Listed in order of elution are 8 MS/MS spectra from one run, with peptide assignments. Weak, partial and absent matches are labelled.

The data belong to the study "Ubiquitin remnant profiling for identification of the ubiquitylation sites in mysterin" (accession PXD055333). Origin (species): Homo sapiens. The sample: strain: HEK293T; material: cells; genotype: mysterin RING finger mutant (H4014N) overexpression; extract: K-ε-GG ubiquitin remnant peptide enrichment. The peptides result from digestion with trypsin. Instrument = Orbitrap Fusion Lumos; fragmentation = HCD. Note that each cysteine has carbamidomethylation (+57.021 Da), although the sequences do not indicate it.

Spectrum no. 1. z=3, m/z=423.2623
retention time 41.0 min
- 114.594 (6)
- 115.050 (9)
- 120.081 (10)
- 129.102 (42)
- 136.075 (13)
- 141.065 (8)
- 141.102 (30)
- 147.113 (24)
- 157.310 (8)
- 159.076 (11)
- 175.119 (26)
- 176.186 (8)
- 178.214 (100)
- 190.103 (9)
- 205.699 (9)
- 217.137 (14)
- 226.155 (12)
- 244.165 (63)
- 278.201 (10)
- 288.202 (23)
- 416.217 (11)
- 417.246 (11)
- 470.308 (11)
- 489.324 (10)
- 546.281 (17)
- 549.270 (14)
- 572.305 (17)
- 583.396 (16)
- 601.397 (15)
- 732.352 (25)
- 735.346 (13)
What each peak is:
y2+ 244.165
y1-H2O+ 129.102
y1+ 147.113
y6+ 572.305
b4+ 583.396
y2-H2O+ 226.155
b3+ 470.308
y4+ 416.217
Peptide matches: {"K(+114.04)KVLLGVGDPK": 0.60, "KK(+114.04)VLLGVGDPK": 0.40}
Positional isomers that this scan does not fully resolve.

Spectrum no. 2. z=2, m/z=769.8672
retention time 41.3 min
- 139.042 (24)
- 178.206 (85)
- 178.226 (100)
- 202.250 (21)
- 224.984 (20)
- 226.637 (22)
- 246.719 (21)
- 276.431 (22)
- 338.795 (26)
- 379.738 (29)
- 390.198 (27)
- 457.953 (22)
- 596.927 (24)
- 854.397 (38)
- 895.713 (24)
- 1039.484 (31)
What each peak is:
y7+ 854.397
y9+ 1039.484
y3+ 390.198
Peptide matches: {"EQK(+114.04)GQSMFVENK": 0.90}
Bonds covered: 3 of 11 | Residues the ladder does not order: E1-K3, G4-Q5, S6-V9, E10-K12

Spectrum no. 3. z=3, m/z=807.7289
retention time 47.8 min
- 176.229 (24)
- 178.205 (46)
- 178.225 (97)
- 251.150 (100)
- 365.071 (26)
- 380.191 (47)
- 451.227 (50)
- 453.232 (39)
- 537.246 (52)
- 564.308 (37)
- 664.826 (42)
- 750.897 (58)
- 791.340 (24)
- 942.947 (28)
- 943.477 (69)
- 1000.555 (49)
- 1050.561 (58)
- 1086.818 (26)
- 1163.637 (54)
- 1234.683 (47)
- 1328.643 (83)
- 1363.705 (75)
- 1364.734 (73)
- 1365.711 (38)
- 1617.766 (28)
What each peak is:
y12+ 1328.643
b3+ 537.246
y12++ 664.826
b7++ 453.232
y15+ 1617.766
Peptide matches: {"K(+114.04)YMPAVTSTPTVNQHETSTSK": 0.60}

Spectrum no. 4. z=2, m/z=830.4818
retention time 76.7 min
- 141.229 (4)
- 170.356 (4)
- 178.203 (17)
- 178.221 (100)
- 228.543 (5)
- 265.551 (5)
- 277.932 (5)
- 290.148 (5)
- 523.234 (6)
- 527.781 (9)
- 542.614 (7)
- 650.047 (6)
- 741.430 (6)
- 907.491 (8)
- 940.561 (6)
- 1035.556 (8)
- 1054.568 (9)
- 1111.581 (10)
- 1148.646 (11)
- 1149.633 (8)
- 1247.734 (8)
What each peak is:
y9+ 1148.646
y8+ 1035.556
y7+ 907.491
y10+ 1247.734
Peptide matches: {"K(+114.04)GLVLQLIQSYQR": 0.90}
Bonds covered: 4 of 12 | Residues the ladder does not order: K1-L3, L7-R13

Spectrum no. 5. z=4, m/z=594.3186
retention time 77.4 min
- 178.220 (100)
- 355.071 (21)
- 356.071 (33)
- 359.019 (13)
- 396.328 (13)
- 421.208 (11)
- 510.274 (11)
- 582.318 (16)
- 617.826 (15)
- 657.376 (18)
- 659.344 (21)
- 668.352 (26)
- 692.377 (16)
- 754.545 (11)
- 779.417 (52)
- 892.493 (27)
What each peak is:
y6+ 779.417
y7+ 892.493
b12++ 668.352
b12-H2O++ 659.344
y5+ 692.377
b11++ 617.826
Peptide matches: {"KNLHVIDLDDATFLSAK(+114.04)FGR": 0.90}
Bonds covered: 5 of 19 | Residues the ladder does not order: K1-A11, A16-R20

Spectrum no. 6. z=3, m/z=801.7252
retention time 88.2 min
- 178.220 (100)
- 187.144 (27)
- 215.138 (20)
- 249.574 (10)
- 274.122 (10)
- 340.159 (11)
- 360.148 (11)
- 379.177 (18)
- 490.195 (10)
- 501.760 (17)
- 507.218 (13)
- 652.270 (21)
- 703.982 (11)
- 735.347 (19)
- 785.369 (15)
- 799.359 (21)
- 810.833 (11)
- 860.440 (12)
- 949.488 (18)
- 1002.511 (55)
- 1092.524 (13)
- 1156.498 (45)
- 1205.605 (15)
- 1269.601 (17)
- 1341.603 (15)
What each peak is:
y9+ 1156.498
y6+ 652.270
y3+ 379.177
y10+ 1269.601
y13++ 785.369
b5+ 507.218
b4+ 360.148
b5-NH3+ 490.195
y5-H2O++ 274.122
Peptide matches: {"STGNFLTLTQAIDK(+114.04)FSADGM(+15.99)R": 0.90}
Bonds covered: 7 of 20 | Residues the ladder does not order: S1-N4, L6-L8, T9-A11, D13-F15, S16-D18, G19-R21

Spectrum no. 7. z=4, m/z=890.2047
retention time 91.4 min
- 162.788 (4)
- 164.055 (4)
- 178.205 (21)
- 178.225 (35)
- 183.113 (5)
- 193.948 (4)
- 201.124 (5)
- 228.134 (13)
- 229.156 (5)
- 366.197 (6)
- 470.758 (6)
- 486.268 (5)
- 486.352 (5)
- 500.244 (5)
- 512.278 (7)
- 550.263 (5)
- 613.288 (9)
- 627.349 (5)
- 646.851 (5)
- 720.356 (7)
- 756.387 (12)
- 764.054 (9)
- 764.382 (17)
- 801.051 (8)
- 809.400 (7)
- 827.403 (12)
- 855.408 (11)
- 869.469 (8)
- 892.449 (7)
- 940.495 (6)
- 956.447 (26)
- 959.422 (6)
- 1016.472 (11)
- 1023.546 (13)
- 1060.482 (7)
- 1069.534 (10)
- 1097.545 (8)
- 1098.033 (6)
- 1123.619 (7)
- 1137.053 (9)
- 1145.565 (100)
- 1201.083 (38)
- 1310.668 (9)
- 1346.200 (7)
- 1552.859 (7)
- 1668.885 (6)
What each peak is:
y18++ 1145.565
y19-NH3++ 1201.083
y18+++ isotope 764.382
b10-H2O+ 1023.546
b2+ 228.134
b7+ 756.387
y18+++ 764.054
y18-NH3++ 1137.053
b8+ 869.469
b11-NH3+ 1123.619
b9+ 940.495
int TV-H2O 183.113
int TV 201.124
b6+ 627.349
Peptide matches: {"LNATNIELATVQPGQNFHMFTK(+114.04)EELEEVIK": 0.35, "LNATNIELATVQPGQNFHMFTKEELEEVIK(+114.04)": 0.25}
Positional isomers that this scan does not fully resolve.

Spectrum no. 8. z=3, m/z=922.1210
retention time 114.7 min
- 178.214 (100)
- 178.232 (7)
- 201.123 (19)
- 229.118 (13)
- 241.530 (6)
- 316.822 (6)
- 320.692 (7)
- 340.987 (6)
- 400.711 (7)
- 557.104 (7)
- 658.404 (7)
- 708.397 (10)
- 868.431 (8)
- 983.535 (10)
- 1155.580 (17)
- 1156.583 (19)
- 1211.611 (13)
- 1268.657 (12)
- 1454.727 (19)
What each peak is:
y13+ 1454.727
a2+ 201.123
y10+ isotope 1156.583
y10+ 1155.580
b2+ 229.118
y11+ 1268.657
y8+ 983.535
y5+ 708.397
Peptide matches: {"DLDPNEVWEIVGELGDGAFGK(+114.04)VYK": 0.85}
Bonds covered: 6 of 23 | Residues the ladder does not order: D1-L2, D3-V11, G12-E13, G15-D16, G17-F19, G20-K24